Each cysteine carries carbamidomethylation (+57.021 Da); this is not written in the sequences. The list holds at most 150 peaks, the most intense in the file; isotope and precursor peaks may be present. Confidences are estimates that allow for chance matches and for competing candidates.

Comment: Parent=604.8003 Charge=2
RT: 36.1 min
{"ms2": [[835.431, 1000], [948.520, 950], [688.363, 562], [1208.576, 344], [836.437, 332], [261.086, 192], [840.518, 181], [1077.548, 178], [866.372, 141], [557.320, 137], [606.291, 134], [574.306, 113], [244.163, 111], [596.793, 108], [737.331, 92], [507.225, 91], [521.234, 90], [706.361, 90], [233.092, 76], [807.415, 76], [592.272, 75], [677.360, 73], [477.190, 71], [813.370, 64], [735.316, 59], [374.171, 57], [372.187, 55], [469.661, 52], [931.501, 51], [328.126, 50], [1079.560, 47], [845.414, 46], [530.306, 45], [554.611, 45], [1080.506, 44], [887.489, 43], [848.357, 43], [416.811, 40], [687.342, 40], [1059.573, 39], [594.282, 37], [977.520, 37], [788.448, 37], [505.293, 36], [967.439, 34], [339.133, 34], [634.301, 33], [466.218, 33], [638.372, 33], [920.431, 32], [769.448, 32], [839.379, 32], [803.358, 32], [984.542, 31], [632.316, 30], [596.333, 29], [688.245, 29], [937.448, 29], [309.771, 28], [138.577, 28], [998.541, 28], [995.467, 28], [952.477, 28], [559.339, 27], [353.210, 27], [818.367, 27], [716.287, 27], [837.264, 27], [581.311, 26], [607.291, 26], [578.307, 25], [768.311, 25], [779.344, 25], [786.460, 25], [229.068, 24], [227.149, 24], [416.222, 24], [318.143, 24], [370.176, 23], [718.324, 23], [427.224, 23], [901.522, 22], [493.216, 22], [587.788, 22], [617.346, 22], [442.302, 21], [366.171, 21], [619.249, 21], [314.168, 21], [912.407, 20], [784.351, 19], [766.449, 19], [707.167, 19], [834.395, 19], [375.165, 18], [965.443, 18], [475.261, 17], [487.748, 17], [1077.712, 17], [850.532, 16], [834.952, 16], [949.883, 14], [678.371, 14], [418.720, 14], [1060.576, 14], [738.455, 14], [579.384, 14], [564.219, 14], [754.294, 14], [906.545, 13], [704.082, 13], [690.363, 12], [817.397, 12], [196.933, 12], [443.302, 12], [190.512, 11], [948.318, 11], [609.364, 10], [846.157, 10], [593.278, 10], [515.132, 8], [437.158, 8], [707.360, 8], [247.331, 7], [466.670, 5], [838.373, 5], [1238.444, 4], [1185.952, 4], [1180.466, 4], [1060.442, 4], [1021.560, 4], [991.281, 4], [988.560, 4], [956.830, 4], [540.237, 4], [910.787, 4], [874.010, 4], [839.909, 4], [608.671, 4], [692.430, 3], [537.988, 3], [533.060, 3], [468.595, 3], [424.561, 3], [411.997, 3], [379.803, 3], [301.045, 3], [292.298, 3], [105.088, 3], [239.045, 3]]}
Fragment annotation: a2 (233.092), y2 (244.163), b2 (261.086), internal DVV (314.168), b3 (374.171), y4 (442.302), y4 M+1 (443.302), internal LFMD (507.225), b4 (521.234), y5 (557.320), y6 (688.363), y7 (835.431), y7 M+1 (836.437), a7 (838.373), b7-H2O (848.357), b7 (866.372), y8-NH3 (931.501), a8 (937.448), y8 (948.520), b8 (965.443), y9-H2O (1059.573), y9-H2O M+1 (1060.576), y9 (1077.548)
Call: MELFMDVVPK
ID confidence: near certain
Modifications: none
Theoretical neutral mass: 1207.5981 Da
Precursor mass error: -10.0 ppm
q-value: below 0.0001
Observed mass: 1207.586 Da
Residues whose order the peaks leave open: P9-K10

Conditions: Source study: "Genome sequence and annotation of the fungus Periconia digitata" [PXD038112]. This sample is of Periconia digitata origin. The sample: strain: Y3 (CNCM I-4278); material: mycelium. Protein digestion was performed with trypsin. Measurements were performed with timsTOF Pro as the instrument.